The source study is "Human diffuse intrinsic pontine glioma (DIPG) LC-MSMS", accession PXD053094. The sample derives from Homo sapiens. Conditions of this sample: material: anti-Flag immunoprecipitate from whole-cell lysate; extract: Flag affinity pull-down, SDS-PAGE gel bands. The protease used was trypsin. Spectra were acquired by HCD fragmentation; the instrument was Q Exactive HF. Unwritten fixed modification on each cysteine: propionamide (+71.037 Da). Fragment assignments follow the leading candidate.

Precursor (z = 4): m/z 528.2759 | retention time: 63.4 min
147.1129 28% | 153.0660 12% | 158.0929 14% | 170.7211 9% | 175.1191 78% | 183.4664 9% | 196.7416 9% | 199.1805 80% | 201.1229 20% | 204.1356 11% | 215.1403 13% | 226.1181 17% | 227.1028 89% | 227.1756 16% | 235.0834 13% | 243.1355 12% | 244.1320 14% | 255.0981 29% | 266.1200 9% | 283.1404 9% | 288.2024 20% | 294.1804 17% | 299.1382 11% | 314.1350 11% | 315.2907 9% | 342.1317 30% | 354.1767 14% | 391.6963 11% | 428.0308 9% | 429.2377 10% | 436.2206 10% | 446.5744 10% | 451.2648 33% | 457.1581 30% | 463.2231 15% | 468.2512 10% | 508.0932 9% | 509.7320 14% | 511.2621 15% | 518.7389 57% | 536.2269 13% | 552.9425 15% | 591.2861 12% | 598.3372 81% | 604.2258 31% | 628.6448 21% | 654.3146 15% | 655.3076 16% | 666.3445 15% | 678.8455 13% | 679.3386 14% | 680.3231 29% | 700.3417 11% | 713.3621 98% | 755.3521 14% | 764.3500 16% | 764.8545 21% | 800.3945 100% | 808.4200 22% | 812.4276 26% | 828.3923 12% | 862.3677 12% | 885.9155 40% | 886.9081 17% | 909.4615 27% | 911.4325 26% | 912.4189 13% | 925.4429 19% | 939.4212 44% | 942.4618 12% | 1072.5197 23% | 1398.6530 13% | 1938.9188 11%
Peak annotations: y1 +K 147.1129 | y2 +F 294.1804 | y5 +EEQ 680.3231 | y6 +K 808.4200 | y7 +T 909.4615 | y8 +Y 1072.5197 | y10 +YY 1398.6530 | y11++ +E 764.3500 | y12++ +K 828.3923 | y13++ +D 885.9155 | y14++ +I 942.4618 | y14+++ 628.6448 | y15+++ +I 666.3445 | b2 +II 227.1756 | y11-H2O++ 755.3521 | b7-H2O++ 429.2377 | b8-NH3++ 511.2621 | a2 199.1805 | y11++ isotope 764.8545
Sequence: IIIDKEYYYTKEEQFK
ID confidence: 99%
PTMs: none
Formula: C100H148N20O30
Theoretical neutral mass: 2109.0670 Da
Intensity explained: 26%
Backbone bonds with an ion: 12 of 15
Taxon: Homo sapiens
Observed mass: 2109.074 Da
Order taken from the database: E12-Q14